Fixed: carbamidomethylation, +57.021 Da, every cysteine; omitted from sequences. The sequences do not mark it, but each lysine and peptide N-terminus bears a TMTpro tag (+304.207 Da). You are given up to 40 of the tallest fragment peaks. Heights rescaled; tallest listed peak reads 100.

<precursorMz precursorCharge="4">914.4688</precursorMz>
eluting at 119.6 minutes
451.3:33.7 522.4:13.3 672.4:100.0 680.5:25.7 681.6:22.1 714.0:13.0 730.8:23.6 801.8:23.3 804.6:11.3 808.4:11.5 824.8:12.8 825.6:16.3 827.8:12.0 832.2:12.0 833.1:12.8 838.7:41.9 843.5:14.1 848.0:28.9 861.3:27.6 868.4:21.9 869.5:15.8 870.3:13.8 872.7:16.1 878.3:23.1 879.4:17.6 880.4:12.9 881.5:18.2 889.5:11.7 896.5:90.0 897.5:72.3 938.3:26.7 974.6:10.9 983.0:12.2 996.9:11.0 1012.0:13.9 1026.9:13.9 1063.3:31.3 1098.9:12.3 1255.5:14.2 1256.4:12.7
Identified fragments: 451.3: y1 +K, 522.4: y2 +A, 680.5: y4 +GT, 843.5: y5 +Y, 838.7: b5, 983.0: b17(2+), 825.6: y5-H2O, 896.5: y6-H2O, 881.5: y15(2+) or a6
Proposed sequence: SGPEYASFFAVM[+15.9949]GASAAMVFSALGAAYGTAK - 75%; or SGPEYASFFAVMGASAAM[+15.9949]VFSALGAAYGTAK - 15%
The peaks do not settle the modification site.
Species: Homo sapiens

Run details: The sample is from Homo sapiens. Sample conditions: material: retina (macular punch inferior to fovea); mixed in multiplex: post-mortem interval 12 h and 18 h, 7 donors; fraction: high pH fraction 50% acetonitrile. The digest was prepared with trypsin. Acquisition: CID on Orbitrap Eclipse. Fragment m/z values are accurate only to about 0.5.